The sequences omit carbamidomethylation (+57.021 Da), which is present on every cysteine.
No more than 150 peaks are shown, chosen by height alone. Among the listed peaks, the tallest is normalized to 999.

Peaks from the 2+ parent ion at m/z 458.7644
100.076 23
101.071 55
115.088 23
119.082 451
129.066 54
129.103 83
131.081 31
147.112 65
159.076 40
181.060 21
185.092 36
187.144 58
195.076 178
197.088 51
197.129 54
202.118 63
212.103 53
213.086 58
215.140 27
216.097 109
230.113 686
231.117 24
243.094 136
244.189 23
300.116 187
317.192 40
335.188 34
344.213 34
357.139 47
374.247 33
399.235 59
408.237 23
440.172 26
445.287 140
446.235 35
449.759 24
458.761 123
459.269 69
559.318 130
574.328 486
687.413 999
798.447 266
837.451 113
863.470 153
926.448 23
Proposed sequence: TQIEAARK (prob. 0.99)
Modified residues: none | Formula: C38H69N13O13 | Monoisotopic mass: 915.5138 Da | Precursor mass error: +0.5 ppm | Share of listed intensity explained: 60% | Bonds covered: 6 of 7 | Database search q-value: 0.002
Fragment assignments:
ion	m/z
imm Q	101.07
y1-H2O	129.10
y1	147.11
a2	202.12
b2-H2O	212.10
b2-NH3	213.09
b2	230.11
b2 iso1	231.12
y6(2+)	344.21
y3	374.25
y7-H2O(2+)	399.24
y7(2+)	408.24
y4	445.29
prec-H2O(2+)	449.76
prec(2+)	458.76
y5	574.33
y6	687.41
y7-NH3	798.45

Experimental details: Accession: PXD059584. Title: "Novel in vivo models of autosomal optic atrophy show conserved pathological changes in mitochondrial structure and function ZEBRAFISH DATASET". Derived from Danio rerio. Experimental condition: material: larval heads. The digesting enzyme was trypsin. The mass spectrometer was Q Exactive. Fragment m/z values are singly charged equivalents where a charge could be assigned, and as recorded otherwise.